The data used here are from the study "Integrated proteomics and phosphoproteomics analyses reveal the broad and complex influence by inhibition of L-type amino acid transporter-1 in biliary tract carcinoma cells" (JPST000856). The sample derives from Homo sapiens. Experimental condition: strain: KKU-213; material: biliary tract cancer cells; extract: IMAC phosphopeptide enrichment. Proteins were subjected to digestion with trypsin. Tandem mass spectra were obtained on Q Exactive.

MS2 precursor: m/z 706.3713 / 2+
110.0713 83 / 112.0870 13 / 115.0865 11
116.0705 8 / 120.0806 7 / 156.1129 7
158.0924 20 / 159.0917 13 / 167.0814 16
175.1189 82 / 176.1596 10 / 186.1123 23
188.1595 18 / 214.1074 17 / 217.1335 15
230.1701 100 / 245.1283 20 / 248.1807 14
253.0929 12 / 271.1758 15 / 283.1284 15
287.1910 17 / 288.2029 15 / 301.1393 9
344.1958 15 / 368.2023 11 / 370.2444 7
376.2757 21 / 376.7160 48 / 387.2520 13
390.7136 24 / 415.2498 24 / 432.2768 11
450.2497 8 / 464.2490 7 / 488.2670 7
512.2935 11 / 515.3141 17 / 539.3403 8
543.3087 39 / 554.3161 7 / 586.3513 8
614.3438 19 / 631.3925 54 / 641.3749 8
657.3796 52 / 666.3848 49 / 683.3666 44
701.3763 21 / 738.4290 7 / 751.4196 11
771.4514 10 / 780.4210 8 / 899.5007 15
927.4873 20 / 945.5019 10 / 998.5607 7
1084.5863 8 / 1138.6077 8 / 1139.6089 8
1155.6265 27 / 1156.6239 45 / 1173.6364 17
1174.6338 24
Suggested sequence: (tmt)-GQQAS(ph)PFVLR
Conf.: 99%
Modified residues: a TMT 6/10/11-plex tag on the N-terminus and phosphorylation on S5 | Theoretical neutral mass: 1410.7224 Da | Bonds covered: 7 of 9 | Neutral mass: 1410.728 Da
Fragment ions:
imm. R-NH3: 112.0870
imm. F: 120.0806
y1-NH3: 158.0924
y1: 175.1189
cleaved tag: 230.1701
y2-NH3: 271.1758
b1: 287.1910
y2: 288.2029
PFV internal: 344.1958
y3-NH3: 370.2444
a2: 387.2520
b2: 415.2498
a3: 515.3141
b3: 543.3087
a4: 586.3513
b4: 614.3438
y5: 631.3925
p-H3PO4 2+: 657.3796
b5-H3PO4: 683.3666
y7-H3PO4: 771.4514
b6-H3PO4: 780.4210
b7-H3PO4: 927.4873